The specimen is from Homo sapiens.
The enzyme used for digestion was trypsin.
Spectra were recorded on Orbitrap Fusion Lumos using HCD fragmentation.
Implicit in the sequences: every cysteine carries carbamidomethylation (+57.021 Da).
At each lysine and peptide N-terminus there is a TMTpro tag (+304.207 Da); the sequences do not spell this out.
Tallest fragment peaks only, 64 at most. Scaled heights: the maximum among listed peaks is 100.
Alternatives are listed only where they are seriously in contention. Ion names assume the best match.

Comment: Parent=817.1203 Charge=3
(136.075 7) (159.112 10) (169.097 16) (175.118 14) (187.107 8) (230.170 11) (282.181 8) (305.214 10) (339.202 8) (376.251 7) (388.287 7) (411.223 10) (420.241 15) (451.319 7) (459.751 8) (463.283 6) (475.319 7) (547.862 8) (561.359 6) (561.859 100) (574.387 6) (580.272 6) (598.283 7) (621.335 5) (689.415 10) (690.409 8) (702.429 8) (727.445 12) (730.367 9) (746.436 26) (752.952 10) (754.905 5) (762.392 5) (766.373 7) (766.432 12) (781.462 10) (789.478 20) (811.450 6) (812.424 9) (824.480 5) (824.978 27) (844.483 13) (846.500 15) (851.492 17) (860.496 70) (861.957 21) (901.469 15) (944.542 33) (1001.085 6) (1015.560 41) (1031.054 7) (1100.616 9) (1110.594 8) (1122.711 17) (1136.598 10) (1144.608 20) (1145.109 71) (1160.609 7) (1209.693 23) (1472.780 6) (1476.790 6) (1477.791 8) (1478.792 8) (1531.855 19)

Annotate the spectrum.
282.181 int. PAI; 305.214 whole tag; 411.223 int. PAIE; 463.283 b(2); 561.859 b(5)++; 690.409 b(4); 702.429 b(8)++; 730.367 y(7); 752.952 b(9)++; 781.462 b(10)++; 811.450 prec-NH3+++; 824.978 b(11)++; 851.492 b(12)-H2O++; 860.496 b(12)++; 944.542 b(14)++; 1001.085 b(15)++; 1100.616 b(17)-NH3++; 1122.711 b(5)

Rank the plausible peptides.
SAVQKPPSTGSAPAIESVD
P(correct): 0.98

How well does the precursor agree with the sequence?
Calculated m/z 817.1192 implies an error of +1.4 ppm.

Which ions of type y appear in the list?
y7.

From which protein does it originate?
Gamma-taxilin (TXLNG, Q9NUQ3), residues 510 to 528.

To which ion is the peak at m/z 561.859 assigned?
The annotation at m/z 561.859 is b(5)++, which stands for the first 5 residues (SAVQK), charge 2+.